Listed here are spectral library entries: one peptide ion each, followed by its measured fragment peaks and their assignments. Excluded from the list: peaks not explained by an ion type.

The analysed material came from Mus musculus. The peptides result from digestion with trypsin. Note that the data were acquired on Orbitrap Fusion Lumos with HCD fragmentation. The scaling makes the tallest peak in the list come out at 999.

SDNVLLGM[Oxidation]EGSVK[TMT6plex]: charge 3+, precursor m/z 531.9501
376.276	999 = y1;
619.397	557 = y4;
475.344	455 = y2;
748.440	357 = y5;
562.376	328 = y3;
230.170	261 = tag ion;
317.109	238 = b3;
730.429	218 = y5-18;
416.178	152 = b4;
203.066	139 = b2;
888.498	130 = y7-64;
205.064	119 = GM[Oxidation] internal;
388.183	110 = a4;
186.124	106 = NV-28 internal;
601.387	104 = y4-18;
544.365	83 = y3-18;
334.107	77 = GM[Oxidation]E internal;
175.071	76 = a2;
171.113	68 = LG internal;
230.077	62 = DN internal;
214.119	57 = NV internal;
318.148	54 = LGM[Oxidation] internal;
277.085	53 = M[Oxidation]E internal;
529.262	52 = b5;
327.203	44 = NVL internal;
299.099	41 = b3-18;
501.267	41 = a5;
329.146	41 = DNV internal;
1001.581	38 = y8-64;
289.114	37 = a3;
512.235	35 = b5-17;
952.496	35 = y7;
284.197	35 = LLG internal
Posterior probability: 0.99